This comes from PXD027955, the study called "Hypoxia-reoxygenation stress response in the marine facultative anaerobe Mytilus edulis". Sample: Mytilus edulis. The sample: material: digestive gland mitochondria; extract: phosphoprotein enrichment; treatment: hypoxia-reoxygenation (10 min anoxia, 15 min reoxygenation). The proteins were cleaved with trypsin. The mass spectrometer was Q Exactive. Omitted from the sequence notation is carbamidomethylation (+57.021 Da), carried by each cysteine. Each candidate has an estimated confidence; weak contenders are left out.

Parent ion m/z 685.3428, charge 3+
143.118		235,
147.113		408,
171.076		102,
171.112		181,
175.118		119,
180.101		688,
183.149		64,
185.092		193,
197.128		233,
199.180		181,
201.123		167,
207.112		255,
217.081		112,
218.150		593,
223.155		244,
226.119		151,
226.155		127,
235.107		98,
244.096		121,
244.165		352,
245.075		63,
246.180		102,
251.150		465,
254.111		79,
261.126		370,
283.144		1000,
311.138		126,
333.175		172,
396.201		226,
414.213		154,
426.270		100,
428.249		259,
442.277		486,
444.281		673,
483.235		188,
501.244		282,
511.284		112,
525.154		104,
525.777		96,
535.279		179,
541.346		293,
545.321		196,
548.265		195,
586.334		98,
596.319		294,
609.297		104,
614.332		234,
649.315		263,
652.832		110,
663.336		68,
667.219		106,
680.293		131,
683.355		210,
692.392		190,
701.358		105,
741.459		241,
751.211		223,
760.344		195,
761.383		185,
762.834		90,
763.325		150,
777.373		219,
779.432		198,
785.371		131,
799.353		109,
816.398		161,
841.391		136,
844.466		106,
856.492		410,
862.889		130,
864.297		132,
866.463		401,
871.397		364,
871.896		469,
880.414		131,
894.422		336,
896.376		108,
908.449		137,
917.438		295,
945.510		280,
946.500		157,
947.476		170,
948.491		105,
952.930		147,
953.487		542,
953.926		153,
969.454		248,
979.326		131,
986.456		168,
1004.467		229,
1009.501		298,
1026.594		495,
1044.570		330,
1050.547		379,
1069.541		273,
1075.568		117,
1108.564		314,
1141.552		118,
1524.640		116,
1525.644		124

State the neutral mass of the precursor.
The value is 2053.007 Da, the product of (m/z − 1.00728) and 3.

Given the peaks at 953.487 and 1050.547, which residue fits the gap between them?
The distance between the peaks is 97.060, which fits the residue mass of proline (P), 97.053.

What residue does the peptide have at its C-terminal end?
Lysine, i.e. K.

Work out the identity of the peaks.
* 147.113 = y1
* 246.180 = y2
* 444.281 = y4
* 545.321 = y5
* 692.392 = y6
* 779.432 = y7
* 866.463 = y8
* 953.487 = y9
* 1050.547 = y10
* 525.777 = y10²⁺
* 251.150 = b2
* 414.213 = b3
* 501.244 = b4
* 614.332 = b5
* 701.358 = b6
* 917.438 = b8
* 1004.467 = b9
* 426.270 = y4-H2O
* 396.201 = b3-H2O
* 483.235 = b4-H2O
* 596.319 = b5-H2O
* 683.355 = b6-H2O
* 986.456 = b9-H2O
* 223.155 = a2
* 586.334 = a5

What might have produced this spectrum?
HLYSISTDSPSSSFTPTVK
How sure: 0.99

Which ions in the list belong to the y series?
y1, y2, y4, y5, y6, y7, y8, y9 and y10.

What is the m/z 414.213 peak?
The ion observed at m/z 414.213 is b3. It represents the first 3 residues (HLY), charge 1+.

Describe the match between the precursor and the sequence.
The m/z calculates to 685.3407, so the error is +3.0 ppm.

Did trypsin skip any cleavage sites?
No, none.